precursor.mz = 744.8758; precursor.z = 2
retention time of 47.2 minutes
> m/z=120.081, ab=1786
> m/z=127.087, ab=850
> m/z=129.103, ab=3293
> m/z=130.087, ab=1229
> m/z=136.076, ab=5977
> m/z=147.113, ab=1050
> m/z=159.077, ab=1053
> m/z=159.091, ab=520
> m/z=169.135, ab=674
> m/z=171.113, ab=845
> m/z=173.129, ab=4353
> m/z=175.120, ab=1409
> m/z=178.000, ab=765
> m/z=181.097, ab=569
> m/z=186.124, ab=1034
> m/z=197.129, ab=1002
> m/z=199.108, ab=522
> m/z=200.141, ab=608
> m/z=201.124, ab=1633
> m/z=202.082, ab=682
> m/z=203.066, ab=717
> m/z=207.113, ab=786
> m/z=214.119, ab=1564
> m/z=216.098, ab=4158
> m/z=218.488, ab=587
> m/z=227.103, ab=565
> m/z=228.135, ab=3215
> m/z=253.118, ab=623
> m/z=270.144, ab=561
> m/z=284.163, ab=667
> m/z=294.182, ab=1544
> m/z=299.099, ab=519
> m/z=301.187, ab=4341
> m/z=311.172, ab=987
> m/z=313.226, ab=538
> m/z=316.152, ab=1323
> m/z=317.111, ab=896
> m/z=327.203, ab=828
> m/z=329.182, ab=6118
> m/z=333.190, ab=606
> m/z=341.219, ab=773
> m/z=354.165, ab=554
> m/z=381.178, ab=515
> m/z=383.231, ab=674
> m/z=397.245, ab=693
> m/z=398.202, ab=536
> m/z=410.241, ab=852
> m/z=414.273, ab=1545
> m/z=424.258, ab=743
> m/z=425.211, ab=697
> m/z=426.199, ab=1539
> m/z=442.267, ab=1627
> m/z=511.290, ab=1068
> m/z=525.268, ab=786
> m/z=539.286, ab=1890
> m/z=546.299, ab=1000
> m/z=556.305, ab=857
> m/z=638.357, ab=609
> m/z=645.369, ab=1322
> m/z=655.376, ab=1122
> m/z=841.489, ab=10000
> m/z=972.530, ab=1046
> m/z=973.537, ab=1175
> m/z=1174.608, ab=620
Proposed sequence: SLDSNMPVVNVGTR (confidence 0.99)
Precursor error: -2.1 ppm | Cleavages seen: 8 of 13 | Protein match: RNA interference and gene silencing protein (Qde2), putative (AFUA_8G05280, Q4WC92) | Position in protein: 477-490
Peak annotations: y8 = 841.489; a2 = 173.129; b2 = 201.124; y1 = 175.120; b3 = 316.152; y6 = 645.369; y9 isotope = 973.537; y9 = 972.530; y5 = 546.299; internal-DSN = 317.111; internal-PVVN = 410.241; y3 = 333.190; internal-DSN-H2O = 299.099

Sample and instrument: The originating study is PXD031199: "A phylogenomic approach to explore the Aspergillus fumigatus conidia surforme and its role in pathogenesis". Proteins were proteolysed with trypsin. Measurements were performed with Q Exactive HF as the instrument.